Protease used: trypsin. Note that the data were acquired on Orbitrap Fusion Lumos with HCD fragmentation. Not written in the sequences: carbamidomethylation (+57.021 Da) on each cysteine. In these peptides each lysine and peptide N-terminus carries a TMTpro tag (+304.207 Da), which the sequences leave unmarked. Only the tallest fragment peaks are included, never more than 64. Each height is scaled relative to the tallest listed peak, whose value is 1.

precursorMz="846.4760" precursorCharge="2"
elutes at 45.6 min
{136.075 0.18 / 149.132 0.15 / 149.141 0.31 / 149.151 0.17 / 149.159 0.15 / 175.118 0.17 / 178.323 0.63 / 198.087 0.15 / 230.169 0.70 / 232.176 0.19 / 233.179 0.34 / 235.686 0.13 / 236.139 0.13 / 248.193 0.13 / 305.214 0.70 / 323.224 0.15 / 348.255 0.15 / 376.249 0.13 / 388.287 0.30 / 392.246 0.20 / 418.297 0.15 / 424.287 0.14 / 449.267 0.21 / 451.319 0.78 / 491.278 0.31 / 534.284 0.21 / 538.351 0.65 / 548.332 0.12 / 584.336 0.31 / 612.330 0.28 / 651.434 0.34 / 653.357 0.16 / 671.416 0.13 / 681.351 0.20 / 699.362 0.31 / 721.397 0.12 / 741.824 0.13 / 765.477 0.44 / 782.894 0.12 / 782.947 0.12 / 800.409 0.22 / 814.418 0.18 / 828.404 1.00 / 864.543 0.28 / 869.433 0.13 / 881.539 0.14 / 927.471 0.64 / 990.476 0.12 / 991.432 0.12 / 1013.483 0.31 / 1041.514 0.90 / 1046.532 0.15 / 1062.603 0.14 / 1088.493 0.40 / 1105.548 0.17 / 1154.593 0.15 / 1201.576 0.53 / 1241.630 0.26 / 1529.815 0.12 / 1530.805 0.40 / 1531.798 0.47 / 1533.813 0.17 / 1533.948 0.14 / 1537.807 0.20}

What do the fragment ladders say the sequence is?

The precursor's neutral mass is 1690.937 Da, given m/z 846.4760 and charge 2+.

Reading from the C-terminal end, the y series starts at water plus a proton (19.018):
y1 451.319: +432.301 = K(+304.21)
y2 538.351: +87.032 = S
y3 651.434: +113.083 = L/I
y4 765.477: +114.043 = N
y5 864.543: +99.066 = V
Subtracting the last y ion from MH+: 827.40 = a gap (residues unknown)

From a start of one proton (1.007), the b ions read from the N-terminal end:
b1 392.246: +391.239 = S with the terminal +304.21
b2 449.267: +57.021 = G
b3 612.330: +163.063 = Y
b4 699.362: +87.032 = S
b5 828.404: +129.042 = E
b6 927.471: +99.067 = V
b7 1041.514: +114.043 = N
b8 1154.593: +113.079 = L/I
b9 1241.630: +87.037 = S
Remainder from the last b ion to MH+ minus water: 432.30 = K(+304.21)

SGYSEVNLSK matches; calculated mass 1690.939 Da. The mass differences alone cannot distinguish L from I.

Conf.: near certain
Peak annotations:
* 136.075 = immonium Y
* 305.214 = intact tag
* 392.246 = b1+
* 449.267 = b2+
* 451.319 = y1+
* 538.351 = y2+
* 584.336 = a3+
* 612.330 = b3+
* 651.434 = y3+
* 681.351 = b4-H2O+
* 699.362 = b4+
* 765.477 = y4+
* 800.409 = a5+
* 828.404 = b5+
* 864.543 = y5+
* 927.471 = b6+
* 1041.514 = b7+
* 1062.603 = y7-H2O+
* 1154.593 = b8+
* 1241.630 = b9+